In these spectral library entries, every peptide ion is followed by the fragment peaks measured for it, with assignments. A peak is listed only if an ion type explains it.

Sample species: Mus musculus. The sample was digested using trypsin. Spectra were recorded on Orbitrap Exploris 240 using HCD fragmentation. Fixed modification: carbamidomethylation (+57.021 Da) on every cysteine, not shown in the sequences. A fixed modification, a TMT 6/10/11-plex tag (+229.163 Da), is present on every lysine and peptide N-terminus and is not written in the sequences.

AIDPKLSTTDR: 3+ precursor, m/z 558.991
112.085 ... 35 "immonium R-NH3"
158.090 ... 41 "y_1-NH3"
175.116 ... 436 "y_1"
230.167 ... 279 "cleaved tag"
273.208 ... 62 "a_1"
301.202 ... 135 "b_1"
414.285 ... 75 "b_2"
492.311 ... 137 "b_5++"
529.310 ... 771 "b_3"
548.851 ... 53 "b_6++"
564.824 ... 65 "y_8-H2O++"
568.393 ... 39 "internal PKL"
573.829 ... 999 "y_8++"
579.263 ... 64 "y_5"
631.344 ... 36 "y_9++"
692.346 ... 49 "y_6"
750.924 ... 56 "b_10++"
1146.651 ... 35 "y_8"
ID confidence: very strong, 99%